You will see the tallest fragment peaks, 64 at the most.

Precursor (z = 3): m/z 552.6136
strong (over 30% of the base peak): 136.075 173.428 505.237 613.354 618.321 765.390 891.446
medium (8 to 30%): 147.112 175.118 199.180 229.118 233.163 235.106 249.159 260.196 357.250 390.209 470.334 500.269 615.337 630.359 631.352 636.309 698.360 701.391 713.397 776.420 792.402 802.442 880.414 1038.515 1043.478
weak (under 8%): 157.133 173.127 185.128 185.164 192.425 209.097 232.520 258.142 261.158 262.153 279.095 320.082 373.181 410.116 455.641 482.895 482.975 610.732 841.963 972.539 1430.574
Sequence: K[+58.0055]AEILYDFLDQSR [75%]
Interpreted peaks:
175.118	y1
262.153	y2
390.209	y3
505.237	y4
618.321	y5
765.390	y6
880.414	y7
1043.478	y8
258.142	b2
500.269	b4
613.354	b5
776.420	b6
891.446	b7
1038.515	b8
373.181	y3-17
229.118	internal-LD
233.163	internal-FL-28
261.158	internal-FL
136.075	immonium Y

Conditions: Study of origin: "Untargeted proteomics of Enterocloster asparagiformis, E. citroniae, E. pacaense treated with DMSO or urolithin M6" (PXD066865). Recorded for this sample: material: cell lysate; treatment: vehicle (DMSO); time: 4 h. Protease: trypsin. Spectra were acquired on Orbitrap Fusion.